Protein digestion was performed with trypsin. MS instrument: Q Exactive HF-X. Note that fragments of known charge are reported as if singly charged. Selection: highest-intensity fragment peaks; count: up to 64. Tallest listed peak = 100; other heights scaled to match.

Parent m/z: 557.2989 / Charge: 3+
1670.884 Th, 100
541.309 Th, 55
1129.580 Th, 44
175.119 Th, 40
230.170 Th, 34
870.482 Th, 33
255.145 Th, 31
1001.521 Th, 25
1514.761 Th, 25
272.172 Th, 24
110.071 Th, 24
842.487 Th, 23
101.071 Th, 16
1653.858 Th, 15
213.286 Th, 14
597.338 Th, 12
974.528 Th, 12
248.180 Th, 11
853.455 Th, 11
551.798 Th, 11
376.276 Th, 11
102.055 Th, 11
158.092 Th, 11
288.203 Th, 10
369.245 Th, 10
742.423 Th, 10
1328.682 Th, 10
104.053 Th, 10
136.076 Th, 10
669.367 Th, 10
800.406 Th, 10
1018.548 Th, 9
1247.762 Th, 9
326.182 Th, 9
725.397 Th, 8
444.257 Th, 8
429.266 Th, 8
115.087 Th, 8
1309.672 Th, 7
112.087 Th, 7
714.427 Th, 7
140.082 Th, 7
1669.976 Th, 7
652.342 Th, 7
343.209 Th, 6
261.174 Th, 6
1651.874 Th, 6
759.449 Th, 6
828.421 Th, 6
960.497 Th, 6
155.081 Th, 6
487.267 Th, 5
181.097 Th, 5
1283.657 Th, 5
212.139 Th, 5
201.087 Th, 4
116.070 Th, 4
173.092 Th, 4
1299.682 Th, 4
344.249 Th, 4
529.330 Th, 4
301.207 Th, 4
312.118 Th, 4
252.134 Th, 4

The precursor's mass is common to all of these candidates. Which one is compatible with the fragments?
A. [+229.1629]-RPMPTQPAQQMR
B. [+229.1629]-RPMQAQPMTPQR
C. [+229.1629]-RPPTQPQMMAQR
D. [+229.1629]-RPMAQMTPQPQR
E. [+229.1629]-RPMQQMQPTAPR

The answer is E.

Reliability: 99%
Peak annotations: 541.309 -> y5, 1129.580 -> b7, 175.119 -> y1, 230.170 -> whole tag, 870.482 -> b5, 255.145 -> y2-NH3, 1001.521 -> b6, 272.172 -> y2, 842.487 -> a5, 101.071 -> imm(Q), 597.338 -> b3-NH3, 853.455 -> b5-NH3, 158.092 -> y1-NH3, 742.423 -> b4, 104.053 -> imm(M), 669.367 -> y6, 800.406 -> y7, 326.182 -> y3-NH3, 725.397 -> b4-NH3, 444.257 -> y4, 1309.672 -> b9-H2O, 112.087 -> imm(R-NH3), 714.427 -> a4, 652.342 -> y6-NH3, 343.209 -> y3, 155.081 -> internal-TA-H2O, 173.092 -> internal-TA